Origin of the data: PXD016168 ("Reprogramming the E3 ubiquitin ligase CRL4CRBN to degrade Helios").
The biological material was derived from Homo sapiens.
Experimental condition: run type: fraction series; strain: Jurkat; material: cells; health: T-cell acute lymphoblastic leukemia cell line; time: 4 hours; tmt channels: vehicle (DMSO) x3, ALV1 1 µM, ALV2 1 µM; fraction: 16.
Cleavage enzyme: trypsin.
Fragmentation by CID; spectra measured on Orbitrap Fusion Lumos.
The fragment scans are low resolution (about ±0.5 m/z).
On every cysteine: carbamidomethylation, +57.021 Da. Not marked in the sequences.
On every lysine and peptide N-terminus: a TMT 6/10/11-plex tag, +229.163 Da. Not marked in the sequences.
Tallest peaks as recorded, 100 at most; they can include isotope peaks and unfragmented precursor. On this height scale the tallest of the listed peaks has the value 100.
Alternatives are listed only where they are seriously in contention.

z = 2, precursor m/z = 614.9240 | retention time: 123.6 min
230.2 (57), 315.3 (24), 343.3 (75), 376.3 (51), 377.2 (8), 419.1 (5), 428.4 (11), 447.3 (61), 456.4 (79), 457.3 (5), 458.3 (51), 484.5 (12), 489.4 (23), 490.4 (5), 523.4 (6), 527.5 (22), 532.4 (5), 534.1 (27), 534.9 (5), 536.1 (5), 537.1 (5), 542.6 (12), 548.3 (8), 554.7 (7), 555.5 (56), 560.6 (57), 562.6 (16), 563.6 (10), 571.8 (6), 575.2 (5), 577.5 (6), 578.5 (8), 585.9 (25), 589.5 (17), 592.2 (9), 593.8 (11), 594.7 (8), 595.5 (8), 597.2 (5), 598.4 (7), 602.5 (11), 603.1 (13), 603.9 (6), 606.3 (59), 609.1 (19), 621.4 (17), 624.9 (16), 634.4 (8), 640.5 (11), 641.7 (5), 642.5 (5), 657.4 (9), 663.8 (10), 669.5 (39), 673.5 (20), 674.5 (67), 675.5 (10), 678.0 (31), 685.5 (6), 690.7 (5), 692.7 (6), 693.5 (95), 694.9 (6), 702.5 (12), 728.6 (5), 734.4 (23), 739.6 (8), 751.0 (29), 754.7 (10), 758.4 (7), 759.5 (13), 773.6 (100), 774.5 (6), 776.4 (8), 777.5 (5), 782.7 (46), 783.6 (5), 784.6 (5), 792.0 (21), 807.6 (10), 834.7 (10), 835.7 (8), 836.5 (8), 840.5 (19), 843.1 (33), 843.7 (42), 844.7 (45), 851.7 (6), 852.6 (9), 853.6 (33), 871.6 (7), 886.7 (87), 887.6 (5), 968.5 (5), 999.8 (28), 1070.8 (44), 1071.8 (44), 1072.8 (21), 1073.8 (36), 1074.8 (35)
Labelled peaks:
376.3  y1 +K
447.3  y2 +A
560.6  y3 +I
674.5  y4 +N
773.6  y5 +V
886.7  y6 +I
343.3  b1 +L
456.4  b2 +I
555.5  b3 +V
669.5  b4 +N
782.7  b5 +I
853.6  b6 +A
657.4  y4-NH3
315.3  a1
428.4  a2
527.5  a3
606.3  parent-H2O 2+
377.2  y1 M+1
457.3  b2 M+1
675.5  y4 M+1
774.5  y5 M+1
783.6  b5 M+1
887.6  y6 M+1
Likeliest peptide: LIVNIAK, 99%
PTMs: only the fixed ones
Formula: C52[13C]8H107N11[15N]2O13
Monoisotopic mass: 1227.8320 Da
Mass error: +1.1 ppm
Share of listed intensity explained: 43%
Backbone bonds with an ion: 6 of 6
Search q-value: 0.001
Source protein: Kinesin-like protein KIF14 (KIF14, Q15058)
Position in protein: 700-706
Precursor neutral mass: 1227.833 Da